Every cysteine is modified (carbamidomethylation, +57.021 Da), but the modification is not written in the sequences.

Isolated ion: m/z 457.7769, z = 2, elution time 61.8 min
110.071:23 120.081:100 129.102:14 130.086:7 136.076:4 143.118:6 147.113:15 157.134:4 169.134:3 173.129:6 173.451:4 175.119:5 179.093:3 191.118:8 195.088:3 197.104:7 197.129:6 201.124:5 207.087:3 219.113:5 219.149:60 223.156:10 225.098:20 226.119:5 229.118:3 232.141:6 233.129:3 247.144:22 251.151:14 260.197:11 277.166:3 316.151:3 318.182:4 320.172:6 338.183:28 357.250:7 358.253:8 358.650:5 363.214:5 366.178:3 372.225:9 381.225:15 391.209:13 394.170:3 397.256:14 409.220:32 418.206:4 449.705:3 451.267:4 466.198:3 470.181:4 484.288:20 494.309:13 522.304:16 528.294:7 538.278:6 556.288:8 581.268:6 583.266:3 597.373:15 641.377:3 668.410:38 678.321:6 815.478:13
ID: VFALSHIK 99%
Share of listed intensity explained: 71%
Bonds covered: 7 of 7
Measured neutral mass: 913.539 Da
Order taken from the database: none
Interpreted peaks: [(110.071, "Imm-H"), (120.081, "Imm-F"), (129.102, "y1-H2O"), (130.086, "y1-NH3"), (147.113, "y1"), (173.129, "internal-LS-CO"), (191.118, "internal-FA-CO"), (197.104, "internal-SH-CO"), (201.124, "internal-LS"), (207.087, "internal-SH-H2O"), (219.113, "internal-FA"), (219.149, "a2"), (223.156, "internal-HI-CO"), (225.098, "internal-SH"), (247.144, "b2"), (251.151, "internal-HI"), (260.197, "y2"), (318.182, "b3"), (320.172, "internal-LSH-H2O"), (338.183, "internal-LSH"), (397.256, "y3"), (409.220, "internal-ALSH"), (451.267, "internal-LSHI"), (484.288, "y4"), (597.373, "y5"), (668.410, "y6"), (815.478, "y7")]

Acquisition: Source organism: Fusobacterium nucleatum subsp. nucleatum ATCC 23726. Recorded for this sample: strain: ATCC 23726; material: cells; genome: NZ_CP028109.1. Digested with trypsin. The spectra come from Orbitrap Fusion, and fragmentation was by HCD.